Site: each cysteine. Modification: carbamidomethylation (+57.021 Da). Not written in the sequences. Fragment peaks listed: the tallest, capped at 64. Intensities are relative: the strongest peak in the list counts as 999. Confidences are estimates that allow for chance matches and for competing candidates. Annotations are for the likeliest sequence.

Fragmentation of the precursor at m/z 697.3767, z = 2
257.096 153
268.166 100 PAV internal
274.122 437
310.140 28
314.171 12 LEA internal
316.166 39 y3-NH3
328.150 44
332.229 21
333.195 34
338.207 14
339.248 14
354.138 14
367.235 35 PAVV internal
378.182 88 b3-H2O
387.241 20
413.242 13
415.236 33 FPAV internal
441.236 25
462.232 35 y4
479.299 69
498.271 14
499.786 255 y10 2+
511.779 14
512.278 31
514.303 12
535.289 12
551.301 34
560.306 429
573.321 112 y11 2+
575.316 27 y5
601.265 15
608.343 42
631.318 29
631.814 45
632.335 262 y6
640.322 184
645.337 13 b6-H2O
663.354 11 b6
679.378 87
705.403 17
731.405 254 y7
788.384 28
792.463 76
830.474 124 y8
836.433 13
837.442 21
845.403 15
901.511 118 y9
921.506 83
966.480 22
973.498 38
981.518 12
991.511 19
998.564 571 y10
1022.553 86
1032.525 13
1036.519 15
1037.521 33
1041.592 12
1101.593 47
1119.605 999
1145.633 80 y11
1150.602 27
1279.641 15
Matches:
1) FTFPAVVGLEASR, probability 0.99
Mods: none
Matched intensity: 39%
Protein's organism: Myxococcus xanthus
Observed mass: 1392.739 Da
Order not fixed by the main ion series: F1-T2, E10-R13

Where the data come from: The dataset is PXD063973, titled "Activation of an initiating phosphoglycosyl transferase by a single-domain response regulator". The sample originates from Myxococcus xanthus DK 1622. Conditions of this sample: strain: DK1622 background; material: cells. Digestion protease: trypsin. Fragment spectra were generated by HCD and measured on Orbitrap Exploris 480.